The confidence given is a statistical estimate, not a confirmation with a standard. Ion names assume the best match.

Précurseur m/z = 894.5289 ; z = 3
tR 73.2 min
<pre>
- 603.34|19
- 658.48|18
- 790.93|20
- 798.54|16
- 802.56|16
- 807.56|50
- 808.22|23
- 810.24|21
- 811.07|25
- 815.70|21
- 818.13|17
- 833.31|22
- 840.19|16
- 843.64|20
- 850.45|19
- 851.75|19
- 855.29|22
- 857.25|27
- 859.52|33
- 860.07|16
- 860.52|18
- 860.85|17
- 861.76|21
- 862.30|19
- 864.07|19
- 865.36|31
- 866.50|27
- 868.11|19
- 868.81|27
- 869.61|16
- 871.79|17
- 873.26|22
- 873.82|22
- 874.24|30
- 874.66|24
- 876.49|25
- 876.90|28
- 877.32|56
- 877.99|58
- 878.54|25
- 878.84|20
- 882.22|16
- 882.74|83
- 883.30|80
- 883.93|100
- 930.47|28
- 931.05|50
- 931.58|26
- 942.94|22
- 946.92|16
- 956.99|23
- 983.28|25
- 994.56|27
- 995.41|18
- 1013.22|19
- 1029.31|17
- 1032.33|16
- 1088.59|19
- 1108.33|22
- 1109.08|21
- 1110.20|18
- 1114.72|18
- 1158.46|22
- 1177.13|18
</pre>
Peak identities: 876.49 [y8]; 658.48 [b7]; 798.54 [b17++]
Likeliest peptide: STVTVAVPSATNIVASPLPVPPLVVPR (0.60) / something else (0.40)
Neutral mass: 2680.565 Da

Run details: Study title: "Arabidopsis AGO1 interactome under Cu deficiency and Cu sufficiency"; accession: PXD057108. Source organism: Arabidopsis thaliana. Conditions of this sample: strain: Col-0; material: seedlings; time: 12 days growth; extract: Strep-Tactin affinity purification of TST-AGO1 complexes. Enzymatic digestion was performed using trypsin. Acquired on Orbitrap Fusion with CID. Expect fragment mass errors of up to 0.5 m/z.